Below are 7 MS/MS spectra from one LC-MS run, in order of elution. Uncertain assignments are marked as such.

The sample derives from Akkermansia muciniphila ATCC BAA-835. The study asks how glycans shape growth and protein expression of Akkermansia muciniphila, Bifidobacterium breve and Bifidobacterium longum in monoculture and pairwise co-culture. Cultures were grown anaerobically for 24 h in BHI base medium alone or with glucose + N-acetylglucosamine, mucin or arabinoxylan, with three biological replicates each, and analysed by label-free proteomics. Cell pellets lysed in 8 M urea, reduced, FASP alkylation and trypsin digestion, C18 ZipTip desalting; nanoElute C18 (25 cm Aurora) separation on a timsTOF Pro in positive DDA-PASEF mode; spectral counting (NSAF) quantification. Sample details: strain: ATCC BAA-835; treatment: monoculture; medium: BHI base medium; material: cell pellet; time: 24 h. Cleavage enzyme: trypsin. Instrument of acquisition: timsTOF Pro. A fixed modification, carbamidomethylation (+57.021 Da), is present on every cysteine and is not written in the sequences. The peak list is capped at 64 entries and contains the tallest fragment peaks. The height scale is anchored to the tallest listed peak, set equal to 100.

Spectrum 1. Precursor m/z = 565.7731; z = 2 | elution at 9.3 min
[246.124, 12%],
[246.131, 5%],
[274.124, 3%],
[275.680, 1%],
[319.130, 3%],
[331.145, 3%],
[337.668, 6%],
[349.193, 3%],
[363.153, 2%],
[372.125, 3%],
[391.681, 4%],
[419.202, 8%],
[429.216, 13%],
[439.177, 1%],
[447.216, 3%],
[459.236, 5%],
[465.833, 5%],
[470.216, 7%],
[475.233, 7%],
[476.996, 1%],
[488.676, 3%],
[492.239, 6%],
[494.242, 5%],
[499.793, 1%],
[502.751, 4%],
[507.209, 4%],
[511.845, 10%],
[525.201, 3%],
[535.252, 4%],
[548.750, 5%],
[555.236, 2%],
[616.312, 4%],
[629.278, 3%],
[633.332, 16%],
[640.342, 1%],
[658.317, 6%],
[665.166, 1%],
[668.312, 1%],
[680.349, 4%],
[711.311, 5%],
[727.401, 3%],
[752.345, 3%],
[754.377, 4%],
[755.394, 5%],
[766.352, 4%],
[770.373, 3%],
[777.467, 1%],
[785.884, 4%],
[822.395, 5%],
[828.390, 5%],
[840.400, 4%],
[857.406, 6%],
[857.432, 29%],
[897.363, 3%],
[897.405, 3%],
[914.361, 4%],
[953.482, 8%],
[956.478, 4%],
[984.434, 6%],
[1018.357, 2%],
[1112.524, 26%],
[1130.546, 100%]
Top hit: CISHGINMAK
Reliability: 98%
PTMs: only the fixed ones; Molecular formula: C46H79N15O14S2; Monoisotopic mass: 1129.5372 Da; Protein match: Pyruvate flavodoxin/ferredoxin oxidoreductase domain protein (Amuc_0799, B2UQ98); Observed mass: 1129.532 Da; Stretches of unproven order: C1-I2, S3-H4, M8-A9
Fragment annotation: 246.124 -> a2+, 274.124 -> b2+, 349.193 -> y3+, 391.681 -> b7++, 429.216 -> y8++, 555.236 -> b5+, 616.312 -> y6-NH3+, 633.332 -> y6+, 668.312 -> b6+, 840.400 -> y8-NH3+, 857.432 -> y8+, 953.482 -> y9-NH3+, 984.434 -> b9+, 1130.546 -> precursor+

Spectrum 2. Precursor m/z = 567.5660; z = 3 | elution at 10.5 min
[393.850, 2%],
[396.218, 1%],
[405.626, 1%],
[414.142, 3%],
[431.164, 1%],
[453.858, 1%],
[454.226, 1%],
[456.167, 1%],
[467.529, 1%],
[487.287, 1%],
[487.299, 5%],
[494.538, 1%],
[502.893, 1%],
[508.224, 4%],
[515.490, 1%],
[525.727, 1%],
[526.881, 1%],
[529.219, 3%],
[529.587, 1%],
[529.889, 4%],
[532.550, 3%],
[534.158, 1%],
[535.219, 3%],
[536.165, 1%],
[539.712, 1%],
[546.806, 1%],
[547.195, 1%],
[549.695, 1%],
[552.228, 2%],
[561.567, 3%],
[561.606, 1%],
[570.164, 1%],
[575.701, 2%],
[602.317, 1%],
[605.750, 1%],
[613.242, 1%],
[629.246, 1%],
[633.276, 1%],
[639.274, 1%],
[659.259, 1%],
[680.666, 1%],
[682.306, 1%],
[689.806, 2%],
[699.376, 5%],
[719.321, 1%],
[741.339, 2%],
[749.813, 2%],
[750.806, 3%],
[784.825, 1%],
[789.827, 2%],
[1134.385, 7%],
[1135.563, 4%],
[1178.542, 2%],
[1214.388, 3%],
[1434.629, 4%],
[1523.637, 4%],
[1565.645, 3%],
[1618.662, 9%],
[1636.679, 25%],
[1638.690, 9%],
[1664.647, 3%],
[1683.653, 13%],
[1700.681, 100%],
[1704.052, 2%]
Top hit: DSGM[Oxidation]DLSNQPDAIQR + a calcium ion in place of two protons (+37.947 Da) (site open)
Reliability: 35%
Runners-up: something unlisted (prob. 65%)
Observed mass: 1699.676 Da
Fragment annotation: 487.299 -> y4+, 529.219 -> y14+++, 602.317 -> y5+, 639.274 -> y11-NH3++, 699.376 -> y6+, 749.813 -> y13++, 1214.388 -> b11+, 1434.629 -> y13-CH4SO+, 1700.681 -> precursor+

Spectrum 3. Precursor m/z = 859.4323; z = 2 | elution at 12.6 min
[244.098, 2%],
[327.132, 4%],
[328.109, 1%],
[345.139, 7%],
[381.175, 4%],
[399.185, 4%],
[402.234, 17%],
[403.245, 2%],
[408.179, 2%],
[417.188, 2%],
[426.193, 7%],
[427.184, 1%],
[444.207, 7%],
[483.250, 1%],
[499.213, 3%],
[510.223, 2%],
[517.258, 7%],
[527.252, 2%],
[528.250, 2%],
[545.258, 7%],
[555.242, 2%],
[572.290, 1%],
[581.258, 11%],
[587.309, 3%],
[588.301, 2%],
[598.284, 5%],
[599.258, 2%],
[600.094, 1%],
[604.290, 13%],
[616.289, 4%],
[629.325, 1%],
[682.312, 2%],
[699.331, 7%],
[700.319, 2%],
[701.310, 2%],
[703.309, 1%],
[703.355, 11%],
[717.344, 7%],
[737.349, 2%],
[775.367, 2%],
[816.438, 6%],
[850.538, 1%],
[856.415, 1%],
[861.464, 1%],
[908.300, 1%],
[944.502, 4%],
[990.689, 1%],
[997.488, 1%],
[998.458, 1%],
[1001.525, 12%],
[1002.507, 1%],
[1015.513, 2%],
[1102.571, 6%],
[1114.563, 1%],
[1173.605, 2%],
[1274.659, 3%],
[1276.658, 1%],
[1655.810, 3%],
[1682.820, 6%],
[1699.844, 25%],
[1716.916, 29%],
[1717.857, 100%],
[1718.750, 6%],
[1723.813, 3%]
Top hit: QDTVTATGQIVSDPASK
Reliability: 99%
PTMs: none; Molecular formula: C71H120N20O29; Monoisotopic mass: 1716.8530 Da; Protein match: Outer membrane autotransporter barrel domain protein (Amuc_0687, B2UPY9); Observed mass: 1716.850 Da; Stretches of unproven order: Q1-T3, P14-K17
Fragment annotation: 327.132 -> b3-H2O+, 328.109 -> b3-NH3+, 345.139 -> b3+, 399.185 -> internal VSDP, 402.234 -> y4+, 426.193 -> b4-H2O+, 427.184 -> b4-NH3+, 444.207 -> b4+, 517.258 -> y5+, 527.252 -> b5-H2O+, 545.258 -> b5+, 587.309 -> y12++, 588.301 -> a6+, 598.284 -> b6-H2O+, 599.258 -> b6-NH3+, 604.290 -> y6+, 616.289 -> b6+, 629.325 -> y13-NH3++, 699.331 -> b7-H2O+, 700.319 -> b7-NH3+, 703.355 -> y7+, 717.344 -> b7+, 816.438 -> y8+, 944.502 -> y9+, 997.488 -> b10-H2O+, 1001.525 -> y10+, 1015.513 -> b10+, 1102.571 -> y11+, 1114.563 -> b11+, 1173.605 -> y12+, 1274.659 -> y13+, 1717.857 -> precursor+

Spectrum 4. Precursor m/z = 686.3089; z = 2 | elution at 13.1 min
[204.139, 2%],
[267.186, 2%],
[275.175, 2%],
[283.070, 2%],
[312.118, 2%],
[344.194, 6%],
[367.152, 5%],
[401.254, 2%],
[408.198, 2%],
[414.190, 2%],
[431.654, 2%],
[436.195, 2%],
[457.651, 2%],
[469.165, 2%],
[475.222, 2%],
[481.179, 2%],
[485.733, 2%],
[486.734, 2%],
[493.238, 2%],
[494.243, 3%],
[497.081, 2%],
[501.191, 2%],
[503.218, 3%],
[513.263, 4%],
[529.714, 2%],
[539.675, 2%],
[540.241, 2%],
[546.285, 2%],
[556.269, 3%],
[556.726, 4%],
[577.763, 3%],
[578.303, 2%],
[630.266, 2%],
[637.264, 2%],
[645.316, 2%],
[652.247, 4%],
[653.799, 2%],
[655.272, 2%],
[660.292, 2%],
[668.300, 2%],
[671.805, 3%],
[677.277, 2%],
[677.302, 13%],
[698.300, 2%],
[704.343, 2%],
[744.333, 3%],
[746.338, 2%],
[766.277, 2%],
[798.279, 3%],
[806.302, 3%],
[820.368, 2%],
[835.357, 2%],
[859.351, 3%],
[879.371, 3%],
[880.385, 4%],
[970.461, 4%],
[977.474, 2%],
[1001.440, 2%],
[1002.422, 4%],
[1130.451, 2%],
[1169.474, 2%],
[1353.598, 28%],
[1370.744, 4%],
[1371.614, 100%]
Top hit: LQEAADNLMSAGK with an aluminium ion in place of three protons (+23.958 Da); the site is not settled
Reliability: 65%
Runners-up: something unlisted (prob. 35%)
Observed mass: 1370.603 Da
Fragment annotation: 275.175 -> y3+, 344.194 -> y4-H2O+, 475.222 -> y5-H2O+, 493.238 -> y5+, 513.263 -> b5+, 556.726 -> y11-H2O++, 652.247 -> b6+, 677.302 -> precursor-H2O++, 766.277 -> b7+, 859.351 -> y8+, 879.371 -> b8+, 1001.440 -> y10+, 1130.451 -> y11+, 1371.614 -> precursor+

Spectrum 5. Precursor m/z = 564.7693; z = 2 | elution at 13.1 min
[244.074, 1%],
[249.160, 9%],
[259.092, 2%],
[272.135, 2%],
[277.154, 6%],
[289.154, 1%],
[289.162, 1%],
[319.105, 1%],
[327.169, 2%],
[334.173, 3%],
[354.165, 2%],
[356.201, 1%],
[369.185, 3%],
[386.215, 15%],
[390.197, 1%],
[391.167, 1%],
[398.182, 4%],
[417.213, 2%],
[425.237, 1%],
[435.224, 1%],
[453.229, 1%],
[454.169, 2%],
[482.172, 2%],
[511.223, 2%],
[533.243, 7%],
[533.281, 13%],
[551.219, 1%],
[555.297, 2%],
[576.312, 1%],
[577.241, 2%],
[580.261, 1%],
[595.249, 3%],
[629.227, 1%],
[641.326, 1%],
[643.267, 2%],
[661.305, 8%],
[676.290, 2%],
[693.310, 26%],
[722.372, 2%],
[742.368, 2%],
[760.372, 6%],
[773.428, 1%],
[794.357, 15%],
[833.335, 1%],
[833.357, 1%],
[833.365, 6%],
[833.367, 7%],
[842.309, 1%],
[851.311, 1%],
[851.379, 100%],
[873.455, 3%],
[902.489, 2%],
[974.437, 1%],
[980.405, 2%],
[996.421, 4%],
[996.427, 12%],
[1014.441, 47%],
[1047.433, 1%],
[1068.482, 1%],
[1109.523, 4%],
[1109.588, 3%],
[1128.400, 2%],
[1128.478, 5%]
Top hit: IYGTCFPNR as its M+1 isotope
Reliability: 99%
PTMs: only the fixed ones; Molecular formula: C50H74N14O14S; Monoisotopic mass: 1126.5230 Da; Protein match: Threonine--tRNA ligase (thrS, B2UMJ4); Observed mass: 1127.524 Da (M+1 peak); Stretches of unproven order: N8-R9
Fragment annotation: 249.160 -> a2+, 272.135 -> y2-NH3+, 277.154 -> b2+, 289.162 -> y2+, 319.105 -> internal GTC, 334.173 -> b3+, 369.185 -> y3-NH3+, 386.215 -> y3+, 417.213 -> b4-H2O+, 435.224 -> b4+, 533.281 -> y4+, 577.241 -> b5-H2O+, 595.249 -> b5+, 676.290 -> y5-NH3+, 693.310 -> y5+, 794.357 -> y6+, 833.367 -> y7-H2O+, 851.379 -> y7+, 996.427 -> y8-H2O+, 1014.441 -> y8+

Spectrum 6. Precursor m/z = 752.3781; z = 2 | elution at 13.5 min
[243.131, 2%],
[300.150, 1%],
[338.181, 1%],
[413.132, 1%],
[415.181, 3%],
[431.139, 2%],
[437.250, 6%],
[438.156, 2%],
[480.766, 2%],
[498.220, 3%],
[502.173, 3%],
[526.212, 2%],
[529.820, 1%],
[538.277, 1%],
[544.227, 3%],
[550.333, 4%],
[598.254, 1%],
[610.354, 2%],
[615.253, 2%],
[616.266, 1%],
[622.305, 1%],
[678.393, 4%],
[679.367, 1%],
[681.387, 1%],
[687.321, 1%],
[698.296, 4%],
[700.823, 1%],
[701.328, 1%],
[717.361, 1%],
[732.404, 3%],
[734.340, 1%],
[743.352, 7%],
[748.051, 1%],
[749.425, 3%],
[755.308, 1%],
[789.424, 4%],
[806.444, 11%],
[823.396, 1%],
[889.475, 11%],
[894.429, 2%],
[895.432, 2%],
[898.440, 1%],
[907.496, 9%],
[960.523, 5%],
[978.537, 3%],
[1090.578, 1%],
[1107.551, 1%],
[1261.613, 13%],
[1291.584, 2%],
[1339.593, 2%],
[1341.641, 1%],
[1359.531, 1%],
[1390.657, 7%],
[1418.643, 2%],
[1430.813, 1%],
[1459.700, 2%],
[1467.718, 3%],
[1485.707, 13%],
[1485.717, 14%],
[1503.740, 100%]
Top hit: LEGDEAT[Dehydrated]GAQIVYR
Reliability: 85%
Runners-up: something unlisted (prob. 15%)
PTMs: dehydration on T7; Molecular formula: C65H102N18O23; Monoisotopic mass: 1502.7365 Da; Protein match: Chaperonin GroEL (groEL, B2UKV8); Observed mass: 1502.742 Da; Stretches of unproven order: Y13-R14
Fragment annotation: 243.131 -> b2+, 300.150 -> b3+, 338.181 -> y2+, 415.181 -> b4+, 431.139 -> internal EGDE, 437.250 -> y3+, 480.766 -> y9++, 526.212 -> b5-H2O+, 544.227 -> b5+, 550.333 -> y4+, 615.253 -> b6+, 622.305 -> y12-H2O++, 678.393 -> y5+, 687.321 -> y13-NH3++, 698.296 -> b7+, 732.404 -> y6-NH3+, 749.425 -> y6+, 755.308 -> b8+, 789.424 -> y7-NH3+, 806.444 -> y7+, 889.475 -> y8+, 960.523 -> y9+, 1261.613 -> y12+, 1390.657 -> y13+, 1503.740 -> precursor+

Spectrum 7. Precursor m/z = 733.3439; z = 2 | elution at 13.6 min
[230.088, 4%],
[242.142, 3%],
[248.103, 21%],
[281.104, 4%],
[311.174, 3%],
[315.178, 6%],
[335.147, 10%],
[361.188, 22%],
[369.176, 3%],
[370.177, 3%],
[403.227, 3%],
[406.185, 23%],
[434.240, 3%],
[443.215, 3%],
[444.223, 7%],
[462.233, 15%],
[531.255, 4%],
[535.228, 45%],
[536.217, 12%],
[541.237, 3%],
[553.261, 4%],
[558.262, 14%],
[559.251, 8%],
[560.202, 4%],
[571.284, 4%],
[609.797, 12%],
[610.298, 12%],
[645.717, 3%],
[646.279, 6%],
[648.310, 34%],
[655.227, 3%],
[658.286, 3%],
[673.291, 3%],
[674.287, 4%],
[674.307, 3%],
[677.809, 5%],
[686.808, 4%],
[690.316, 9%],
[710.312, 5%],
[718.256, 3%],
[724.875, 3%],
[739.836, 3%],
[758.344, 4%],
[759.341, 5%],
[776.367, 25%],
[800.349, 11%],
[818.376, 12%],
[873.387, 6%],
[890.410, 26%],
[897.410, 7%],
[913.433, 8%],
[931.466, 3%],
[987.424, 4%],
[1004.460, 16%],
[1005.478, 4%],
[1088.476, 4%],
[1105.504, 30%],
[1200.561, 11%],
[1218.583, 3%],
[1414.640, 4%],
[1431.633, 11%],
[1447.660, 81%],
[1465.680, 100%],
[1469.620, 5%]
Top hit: GW[Trp->Kynurenin]ITNNQIEACR
Reliability: 90%
PTMs: oxidation to kynurenine on W2; Molecular formula: C60H96N20O21S; Monoisotopic mass: 1464.6780 Da; Protein match: Large ribosomal subunit protein uL16 (rplP, B2UMT2); Observed mass: 1464.673 Da; Stretches of unproven order: G1-W2, C11-R12
Fragment annotation: 230.088 -> b2-H2O+, 248.103 -> b2+, 335.147 -> y2+, 361.188 -> b3+, 406.185 -> y3+, 434.240 -> a4+, 444.223 -> b4-H2O+, 462.233 -> b4+, 535.228 -> y4+, 553.261 -> y9++, 558.262 -> b5-H2O+, 559.251 -> b5-NH3+, 609.797 -> y10++, 610.298 -> y10++ M+1, 648.310 -> y5+, 673.291 -> b6-NH3+, 690.316 -> b6+, 759.341 -> y6-NH3+, 776.367 -> y6+, 818.376 -> b7+, 873.387 -> y7-NH3+, 890.410 -> y7+, 931.466 -> b8+, 987.424 -> y8-NH3+, 1004.460 -> y8+, 1088.476 -> y9-NH3+, 1105.504 -> y9+, 1200.561 -> y10-H2O+, 1218.583 -> y10+, 1465.680 -> precursor+